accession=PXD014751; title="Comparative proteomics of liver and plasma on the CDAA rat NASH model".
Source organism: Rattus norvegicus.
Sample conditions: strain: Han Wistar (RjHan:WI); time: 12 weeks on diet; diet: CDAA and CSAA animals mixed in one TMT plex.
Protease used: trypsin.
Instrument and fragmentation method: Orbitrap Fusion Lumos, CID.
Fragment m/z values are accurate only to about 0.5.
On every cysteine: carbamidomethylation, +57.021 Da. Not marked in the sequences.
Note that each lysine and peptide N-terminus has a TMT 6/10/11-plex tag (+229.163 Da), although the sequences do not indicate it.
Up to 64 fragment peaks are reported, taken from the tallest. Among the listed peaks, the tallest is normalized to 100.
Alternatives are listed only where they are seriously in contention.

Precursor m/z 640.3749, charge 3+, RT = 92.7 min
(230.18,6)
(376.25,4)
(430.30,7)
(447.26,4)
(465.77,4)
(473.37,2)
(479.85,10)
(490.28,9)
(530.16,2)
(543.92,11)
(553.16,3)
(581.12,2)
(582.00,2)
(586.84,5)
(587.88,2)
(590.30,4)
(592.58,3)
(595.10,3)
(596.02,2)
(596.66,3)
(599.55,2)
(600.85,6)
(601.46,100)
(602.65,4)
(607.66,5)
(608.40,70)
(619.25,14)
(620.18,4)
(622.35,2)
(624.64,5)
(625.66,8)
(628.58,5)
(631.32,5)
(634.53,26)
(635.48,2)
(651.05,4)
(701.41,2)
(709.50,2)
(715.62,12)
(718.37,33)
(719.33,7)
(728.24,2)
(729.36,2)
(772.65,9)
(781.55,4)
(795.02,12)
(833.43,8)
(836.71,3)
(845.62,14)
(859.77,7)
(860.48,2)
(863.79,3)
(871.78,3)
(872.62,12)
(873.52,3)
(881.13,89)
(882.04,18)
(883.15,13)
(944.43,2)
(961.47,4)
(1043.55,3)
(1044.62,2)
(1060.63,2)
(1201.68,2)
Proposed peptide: TGNKVQDVENK
Probability correct: 99%
Formula: C74[13C]12H146N19[15N]3O26 | Monoisotopic mass: 1918.1092 Da | Mass error: -3.3 ppm | Share of listed intensity explained: 45% | Backbone bonds with an ion: 8 of 10 | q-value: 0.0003 | Source protein: ERO1-like protein alpha (Ero1a, Q8R4A1) | Residues: 327-337 | Protein's organism: Rattus norvegicus | Precursor neutral mass: 1918.103 Da | Cleavage: one end was not made by the enzyme
Assigned peaks:
| m/z | ion |
|---|---|
| 376.25 | y1 |
| 430.30 | b4^2 |
| 479.85 | b5^2 |
| 490.28 | y2 |
| 543.92 | b6^2 |
| 601.46 | b7^2 |
| 619.25 | y3 |
| 620.18 | y3+i |
| 634.53 | precursor-H2O^3 |
| 651.05 | b8^2 |
| 715.62 | b9^2 |
| 718.37 | y4 |
| 719.33 | y4+i |
| 772.65 | b10^2 |
| 795.02 | y10^2 |
| 833.43 | y5 |
| 961.47 | y6 |
| 1043.55 | y7-NH3 |
| 1044.62 | y7-NH3+i |
| 1060.63 | y7 |
| 1201.68 | b7 |